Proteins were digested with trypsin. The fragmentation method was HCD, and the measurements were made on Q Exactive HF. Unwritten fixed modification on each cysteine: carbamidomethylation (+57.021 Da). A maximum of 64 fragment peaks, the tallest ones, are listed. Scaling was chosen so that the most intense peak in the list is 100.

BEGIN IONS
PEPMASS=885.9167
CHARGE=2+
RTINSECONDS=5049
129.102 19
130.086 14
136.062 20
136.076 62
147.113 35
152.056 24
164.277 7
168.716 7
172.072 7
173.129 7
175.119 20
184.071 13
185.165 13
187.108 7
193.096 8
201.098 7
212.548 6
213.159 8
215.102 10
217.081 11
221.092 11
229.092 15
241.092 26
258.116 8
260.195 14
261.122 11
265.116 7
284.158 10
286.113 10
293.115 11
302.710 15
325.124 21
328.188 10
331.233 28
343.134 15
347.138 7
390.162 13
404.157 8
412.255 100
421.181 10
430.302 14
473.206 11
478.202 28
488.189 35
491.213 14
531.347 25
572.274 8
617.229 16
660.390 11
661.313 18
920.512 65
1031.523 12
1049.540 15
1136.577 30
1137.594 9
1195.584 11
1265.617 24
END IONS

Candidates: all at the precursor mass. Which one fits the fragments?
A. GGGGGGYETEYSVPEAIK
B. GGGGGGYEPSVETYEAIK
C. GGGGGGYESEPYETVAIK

Select C (GGGGGGYESEPYETVAIK). The matched b and y ions number 9 for A, 9 for B and 14 for C.

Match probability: 0.99
Peak annotations:
* 129.102 = y(1)-H2O
* 130.086 = y(1)-NH3
* 136.076 = immonium Y
* 147.113 = y(1)
* 172.072 = b(3)
* 193.096 = internal GY-CO
* 201.098 = a(4)
* 217.081 = internal ES
* 221.092 = internal GY
* 229.092 = b(4)
* 258.116 = a(5)
* 260.195 = y(2)
* 261.122 = internal PY
* 286.113 = b(5)
* 325.124 = b(6)-H2O
* 331.233 = y(3)
* 343.134 = b(6)
* 390.162 = internal EPY
* 430.302 = y(4)
* 488.189 = b(7)-H2O
* 491.213 = internal PYET
* 531.347 = y(5)
* 617.229 = b(8)-H2O
* 660.390 = y(6)
* 661.313 = internal PYETVA
* 920.512 = y(8)
* 1049.540 = y(9)
* 1136.577 = y(10)
* 1265.617 = y(11)